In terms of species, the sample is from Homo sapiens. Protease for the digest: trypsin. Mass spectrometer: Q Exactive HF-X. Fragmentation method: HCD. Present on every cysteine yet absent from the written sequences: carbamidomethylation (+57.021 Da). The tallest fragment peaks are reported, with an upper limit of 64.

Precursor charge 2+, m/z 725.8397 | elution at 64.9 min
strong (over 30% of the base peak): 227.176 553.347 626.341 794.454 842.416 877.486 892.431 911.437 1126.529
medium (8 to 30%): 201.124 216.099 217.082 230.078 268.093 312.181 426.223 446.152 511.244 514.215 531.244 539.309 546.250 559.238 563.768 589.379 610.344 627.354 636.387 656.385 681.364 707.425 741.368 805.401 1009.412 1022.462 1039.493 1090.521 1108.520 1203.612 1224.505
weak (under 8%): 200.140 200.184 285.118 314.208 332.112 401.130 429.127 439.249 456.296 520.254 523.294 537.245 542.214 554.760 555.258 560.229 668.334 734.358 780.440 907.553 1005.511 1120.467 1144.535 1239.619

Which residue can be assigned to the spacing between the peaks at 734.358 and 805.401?
Gap of 71.043 observed, consistent with residue mass 71.037 for alanine (A).

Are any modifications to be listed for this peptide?
Yes. Modification list: phosphorylation on T8.

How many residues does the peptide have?
The peptide is 13 residues long.

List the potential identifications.
SEDNLSAT(+79.97)PPALR
Conf.: 0.90

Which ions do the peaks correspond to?
553.347	y5
794.454	y8-98
892.431	y8
707.425	y7-98
217.082	b2
636.387	y6-98
559.238	b5
446.152	b4
531.244	a5
805.401	y7
332.112	b3
429.127	b4-17
542.214	b5-17
1005.511	y9
734.358	y6
456.296	y4

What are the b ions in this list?
b2, b3, b4 and b5.

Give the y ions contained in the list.
y4, y5, y6, y7, y8 and y9.